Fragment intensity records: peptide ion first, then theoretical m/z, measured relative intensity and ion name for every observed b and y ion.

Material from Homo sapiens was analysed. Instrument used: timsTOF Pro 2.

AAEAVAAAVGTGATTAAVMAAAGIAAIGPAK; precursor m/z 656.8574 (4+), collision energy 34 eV
556.345 100 y(6)
584.304 44 b(7)
627.382 44 y(7)
655.341 50 b(8)
740.466 10 y(8)
754.409 30 b(9)
868.525 64 y(10)
939.562 25 y(11)
1010.599 57 y(12)

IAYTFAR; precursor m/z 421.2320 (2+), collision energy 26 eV
246.156 5 y(2)
393.224 11 y(3)
494.272 16 y(4)
657.336 100 y(5)
667.345 2 b(6)
728.373 47 y(6)

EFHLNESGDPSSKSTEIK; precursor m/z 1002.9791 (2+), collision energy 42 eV
527.261 77 b(4)
577.319 61 y(5)
770.347 48 b(6)
976.531 100 y(9)
1029.427 79 b(9)
1300.544 29 b(12)

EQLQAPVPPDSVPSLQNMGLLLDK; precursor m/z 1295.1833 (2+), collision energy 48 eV
262.140 65 y(2)
371.193 65 b(3)
375.224 13 y(3)
570.288 79 b(5)
658.413 86 y(6)
667.341 31 b(6)
766.409 100 b(7)
789.454 58 y(7)
863.462 49 b(8)
903.497 61 y(8)
1031.555 31 y(9)
1261.642 30 b(12)
1328.724 54 y(12)

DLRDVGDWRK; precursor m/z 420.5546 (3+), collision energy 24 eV
245.150 40 y(3)²⁺
303.214 26 y(2)
331.174 40 y(5)²⁺
380.709 91 y(6)²⁺
385.219 30 b(3)
438.222 18 y(7)²⁺
489.293 52 y(3)
500.246 96 b(4)
516.273 32 y(8)²⁺
572.815 34 y(9)²⁺
599.315 28 b(5)
604.320 55 y(4)
656.336 68 b(6)
661.342 100 y(5)
760.410 18 y(6)
771.363 76 b(7)
875.437 17 y(7)

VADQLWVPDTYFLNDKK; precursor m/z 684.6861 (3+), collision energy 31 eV
286.140 58 b(3)
390.235 24 y(3)
414.198 26 b(4)
504.278 44 y(4)
514.774 60 y(8)²⁺
527.282 37 b(5)
617.362 56 y(5)
620.814 100 y(10)²⁺
670.348 46 y(11)²⁺
713.362 66 b(6)
763.388 68 y(12)²⁺
764.430 15 y(6)
812.430 46 b(7)
819.930 88 y(13)²⁺
883.959 47 y(14)²⁺
927.493 58 y(7)
941.473 37 y(15)²⁺
953.473 41 b(16)²⁺
976.991 34 y(16)²⁺
1024.510 17 b(9)
1028.541 21 y(8)
1125.557 26 b(10)
1240.621 37 y(10)
1339.689 13 y(11)

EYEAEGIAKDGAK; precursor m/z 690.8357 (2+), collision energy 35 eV
493.193 70 b(4)
518.293 44 y(5)
589.330 16 y(6)
702.414 16 y(7)
759.436 100 y(8)
792.341 64 b(7)
888.479 59 y(9)
959.516 94 y(10)
1088.558 16 y(11)
1106.500 38 b(10)